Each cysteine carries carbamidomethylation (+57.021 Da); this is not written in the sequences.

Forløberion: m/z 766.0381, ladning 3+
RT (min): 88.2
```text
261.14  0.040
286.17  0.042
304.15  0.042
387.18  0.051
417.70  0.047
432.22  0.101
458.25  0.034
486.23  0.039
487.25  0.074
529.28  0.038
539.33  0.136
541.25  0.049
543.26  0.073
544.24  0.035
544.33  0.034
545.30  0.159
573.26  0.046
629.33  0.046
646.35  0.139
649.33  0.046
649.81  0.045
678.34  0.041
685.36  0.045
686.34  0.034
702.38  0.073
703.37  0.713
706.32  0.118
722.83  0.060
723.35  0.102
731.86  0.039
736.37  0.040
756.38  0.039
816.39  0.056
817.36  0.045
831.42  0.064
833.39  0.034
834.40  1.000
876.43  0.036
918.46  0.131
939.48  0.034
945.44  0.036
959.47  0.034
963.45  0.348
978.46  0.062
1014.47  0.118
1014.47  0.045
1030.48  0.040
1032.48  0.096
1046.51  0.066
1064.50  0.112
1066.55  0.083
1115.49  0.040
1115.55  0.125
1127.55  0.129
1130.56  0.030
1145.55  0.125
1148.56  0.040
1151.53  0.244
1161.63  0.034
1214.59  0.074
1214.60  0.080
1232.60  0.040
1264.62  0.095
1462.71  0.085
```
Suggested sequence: MPSAVGYQPTLSTEMGTLQER (99%)
Chemical formula: C97H158N26O34S2; Backbone bonds with an ion: 12 of 20; Protein match: ATP synthase subunit beta, chloroplastic (atpB, P19366); Organism: Arabidopsis thaliana; Measured neutral mass: 2295.092 Da
Labelled peaks:
432.22	y3+
543.26	b6+
545.30	y4+
629.33	y5-NH3+
646.35	y5+
685.36	y6-H2O+
686.34	y6-NH3+
703.37	y6+
706.32	b7+
723.35	y13-NH3++
731.86	y13++
816.39	b8-H2O+
817.36	b8-NH3+
834.40	y7+
945.44	y8-H2O+
963.45	y8+
1014.47	b10-H2O+
1032.48	b10+
1046.51	y9-H2O+
1064.50	y9+
1127.55	b11-H2O+
1145.55	b11+
1148.56	p++
1151.53	y10+
1214.59	b12-H2O+
1232.60	b12+
1264.62	y11+
1462.71	b14+

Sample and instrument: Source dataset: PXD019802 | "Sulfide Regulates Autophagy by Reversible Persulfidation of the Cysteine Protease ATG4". Sample organism: Arabidopsis thaliana. The sample: genotype: wild type; material: leaf; treatment: abscisic acid; time: 3 h; medium: soil; extract: persulfidated proteins (tag-switch, streptavidin enrichment). enzyme=trypsin. Which instrument? TripleTOF 5600.